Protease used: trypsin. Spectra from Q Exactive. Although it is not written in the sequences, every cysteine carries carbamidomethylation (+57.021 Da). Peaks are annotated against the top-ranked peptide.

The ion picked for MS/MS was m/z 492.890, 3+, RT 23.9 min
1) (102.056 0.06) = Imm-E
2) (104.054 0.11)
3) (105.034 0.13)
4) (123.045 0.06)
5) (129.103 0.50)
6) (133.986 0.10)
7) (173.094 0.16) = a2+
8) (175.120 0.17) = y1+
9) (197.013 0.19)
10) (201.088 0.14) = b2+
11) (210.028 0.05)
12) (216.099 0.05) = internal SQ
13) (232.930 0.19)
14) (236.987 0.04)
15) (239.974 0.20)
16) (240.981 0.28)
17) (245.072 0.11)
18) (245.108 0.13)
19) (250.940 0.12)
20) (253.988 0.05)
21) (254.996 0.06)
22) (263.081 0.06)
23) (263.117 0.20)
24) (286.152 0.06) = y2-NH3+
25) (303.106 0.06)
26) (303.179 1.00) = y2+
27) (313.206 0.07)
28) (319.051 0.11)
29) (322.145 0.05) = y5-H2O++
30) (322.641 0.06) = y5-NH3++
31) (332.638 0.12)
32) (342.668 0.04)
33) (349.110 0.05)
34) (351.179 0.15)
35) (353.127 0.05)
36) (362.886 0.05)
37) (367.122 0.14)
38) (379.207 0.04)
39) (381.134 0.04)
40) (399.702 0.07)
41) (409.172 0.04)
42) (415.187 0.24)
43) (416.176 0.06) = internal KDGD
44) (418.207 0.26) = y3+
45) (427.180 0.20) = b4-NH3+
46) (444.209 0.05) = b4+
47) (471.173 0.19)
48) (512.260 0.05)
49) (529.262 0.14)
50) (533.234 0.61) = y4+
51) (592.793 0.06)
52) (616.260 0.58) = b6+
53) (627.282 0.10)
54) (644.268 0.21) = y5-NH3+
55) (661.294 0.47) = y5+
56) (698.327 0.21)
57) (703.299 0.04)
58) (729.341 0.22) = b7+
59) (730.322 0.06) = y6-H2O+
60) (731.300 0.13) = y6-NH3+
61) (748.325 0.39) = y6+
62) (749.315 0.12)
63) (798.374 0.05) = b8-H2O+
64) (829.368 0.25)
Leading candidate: AEKDGDISQDDQR
Certainty: firm, 99%
Formula: C57H93N19O27
Monoisotopic mass: 1475.6488 Da
Matched intensity: 50%
Cleavages seen: 9 of 12
Residues the ladder does not order: A1-E2, K3-D4, G5-D6